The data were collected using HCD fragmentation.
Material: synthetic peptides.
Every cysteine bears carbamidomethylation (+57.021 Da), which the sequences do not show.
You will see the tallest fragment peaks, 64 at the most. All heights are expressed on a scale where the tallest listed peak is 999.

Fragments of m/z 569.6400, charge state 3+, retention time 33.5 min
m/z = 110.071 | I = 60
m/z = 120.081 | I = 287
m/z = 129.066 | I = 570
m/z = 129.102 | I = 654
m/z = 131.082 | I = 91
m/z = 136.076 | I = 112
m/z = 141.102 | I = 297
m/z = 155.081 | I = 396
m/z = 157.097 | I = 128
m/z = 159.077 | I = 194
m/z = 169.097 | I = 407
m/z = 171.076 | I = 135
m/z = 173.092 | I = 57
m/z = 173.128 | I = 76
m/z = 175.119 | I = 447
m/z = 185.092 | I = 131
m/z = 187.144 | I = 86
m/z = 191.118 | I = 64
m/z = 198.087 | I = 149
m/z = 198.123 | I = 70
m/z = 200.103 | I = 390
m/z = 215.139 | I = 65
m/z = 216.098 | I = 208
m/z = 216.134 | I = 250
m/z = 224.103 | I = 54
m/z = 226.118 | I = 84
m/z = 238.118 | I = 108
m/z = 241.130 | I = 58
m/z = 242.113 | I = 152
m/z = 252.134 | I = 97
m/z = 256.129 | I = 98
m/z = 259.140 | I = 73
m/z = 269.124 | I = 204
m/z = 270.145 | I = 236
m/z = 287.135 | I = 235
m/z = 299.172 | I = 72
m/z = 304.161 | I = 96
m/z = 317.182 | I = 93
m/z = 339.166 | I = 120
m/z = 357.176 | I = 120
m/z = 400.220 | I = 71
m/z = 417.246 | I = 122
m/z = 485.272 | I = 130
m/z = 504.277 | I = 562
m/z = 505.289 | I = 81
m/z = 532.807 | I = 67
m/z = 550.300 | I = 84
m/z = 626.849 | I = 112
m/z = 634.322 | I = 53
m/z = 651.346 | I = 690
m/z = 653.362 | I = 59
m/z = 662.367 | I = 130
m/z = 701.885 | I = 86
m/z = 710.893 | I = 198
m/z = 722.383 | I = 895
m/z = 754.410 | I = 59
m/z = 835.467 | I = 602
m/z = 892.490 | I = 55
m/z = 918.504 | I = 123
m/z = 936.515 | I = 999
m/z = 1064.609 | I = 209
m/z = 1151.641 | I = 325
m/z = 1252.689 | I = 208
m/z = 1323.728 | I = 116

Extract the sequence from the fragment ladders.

A precursor at m/z 569.6400 with charge 3+ means a neutral mass of 1705.898 Da.

The y ions, taken from the C-terminus, build up from water plus a proton (19.018):
y1 175.119: +156.101 = R
y2 304.161: +129.042 = E
y3 417.246: +113.085 = L/I
y4 504.277: +87.031 = S
y5 651.346: +147.069 = F
y6 722.383: +71.037 = A
y7 835.467: +113.084 = L/I
y8 936.515: +101.048 = T
y9 1064.609: +128.094 = K
y10 1151.641: +87.032 = S
y11 1252.689: +101.048 = T
y12 1323.728: +71.039 = A
The gap from the last y ion to the whole peptide (MH+) is 383.18, which corresponds to a gap that this step does not resolve

The b ladder begins at 1.007 (a proton) and is read from the N-terminus:
b? 129.066: +128.059 = possibly Q, or A + G (order not shown)
b? 200.103: +71.037 = A
b? 287.135: +87.032 = S

The complement of y 1323.728 lies 97.05 from b 287.135: P

So far the sequence reads (128.059 Da)ASPATSKTLAFSLER, with masses in place of the unread parts. Each L may be isoleucine.

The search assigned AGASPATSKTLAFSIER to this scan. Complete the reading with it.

- AG: calculated 128.059, observed 128.059
The whole peptide comes to 1705.900 Da, against 1705.898 measured.

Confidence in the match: almost certain, 99%
Fragment annotation: 120.081 -> immonium F, 129.066 -> b2+, 131.082 -> internal AS-CO, 141.102 -> internal PA-CO, 155.081 -> internal AT-H2O, 157.097 -> internal SP-CO, 159.077 -> internal AS, 169.097 -> internal PA, 173.092 -> internal AT, 175.119 -> y1+, 185.092 -> internal SP, 187.144 -> internal TL-CO, 198.087 -> internal GAS-H2O, 198.123 -> internal SK-H2O, 200.103 -> b3+, 215.139 -> internal TL, 216.098 -> internal GAS, 216.134 -> internal SK, 238.118 -> internal ASP-H2O, 252.134 -> internal PAT-H2O, 256.129 -> internal ASP, 259.140 -> a4+, 269.124 -> b4-H2O+, 270.145 -> internal PAT, 287.135 -> b4+, 299.172 -> internal TSK-H2O, 304.161 -> y2+, 317.182 -> internal TSK, 357.176 -> internal SPAT, 400.220 -> y3-NH3+, 417.246 -> y3+, 485.272 -> internal PATSK, 504.277 -> y4+, 532.807 -> y9++, 626.849 -> y11++, 634.322 -> y5-NH3+, 651.346 -> y5+, 653.362 -> y12-H2O++, 662.367 -> y12++, 701.885 -> y13-H2O++, 710.893 -> y13++, 722.383 -> y6+, 754.410 -> y14++, 835.467 -> y7+, 918.504 -> y8-H2O+, 936.515 -> y8+, 1064.609 -> y9+, 1151.641 -> y10+, 1252.689 -> y11+, 1323.728 -> y12+